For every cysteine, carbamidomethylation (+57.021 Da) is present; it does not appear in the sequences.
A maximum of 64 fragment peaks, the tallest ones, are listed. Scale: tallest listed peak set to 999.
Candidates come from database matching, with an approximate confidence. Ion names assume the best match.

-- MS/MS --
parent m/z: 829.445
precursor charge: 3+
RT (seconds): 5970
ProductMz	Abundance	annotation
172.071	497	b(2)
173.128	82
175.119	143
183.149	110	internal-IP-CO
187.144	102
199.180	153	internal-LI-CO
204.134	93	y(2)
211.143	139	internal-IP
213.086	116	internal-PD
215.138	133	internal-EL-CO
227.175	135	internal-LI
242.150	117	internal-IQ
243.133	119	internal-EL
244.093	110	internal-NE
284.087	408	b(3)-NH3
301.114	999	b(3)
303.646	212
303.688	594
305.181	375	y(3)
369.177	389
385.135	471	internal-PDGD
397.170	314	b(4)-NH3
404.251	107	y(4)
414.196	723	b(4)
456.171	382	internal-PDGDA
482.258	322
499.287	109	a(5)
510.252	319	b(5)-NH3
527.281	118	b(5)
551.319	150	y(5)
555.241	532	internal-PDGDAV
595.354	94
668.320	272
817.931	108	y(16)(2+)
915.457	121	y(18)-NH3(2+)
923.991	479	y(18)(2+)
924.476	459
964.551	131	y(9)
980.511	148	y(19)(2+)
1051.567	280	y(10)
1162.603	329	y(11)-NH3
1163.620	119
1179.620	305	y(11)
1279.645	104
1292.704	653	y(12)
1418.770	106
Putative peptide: GNELIIPDGDAVIQSGDKIFVTGK [very strong, 99%]
Modified residues: none
Formula: C110H180N28O37
Cleavages seen: 14 of 23
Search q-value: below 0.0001
Protein match: Trk system potassium uptake protein TrkA (trkA, A0AAX1K2F9)
Taxon: Streptococcus mutans
Measured neutral mass: 2485.313 Da
Residues whose order the peaks leave open: G1-N2, P7-D8, G9-V12, G16-I19, G23-K24

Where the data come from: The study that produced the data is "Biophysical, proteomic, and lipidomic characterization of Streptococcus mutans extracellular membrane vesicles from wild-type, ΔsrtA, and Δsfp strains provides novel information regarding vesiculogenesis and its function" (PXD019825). Sample from Streptococcus mutans serotype C. Experimental condition: material: cytoplasmic membrane; medium: Terleckyj defined medium; genotype: wild type. Protease: trypsin. The spectra were recorded on Q Exactive HF.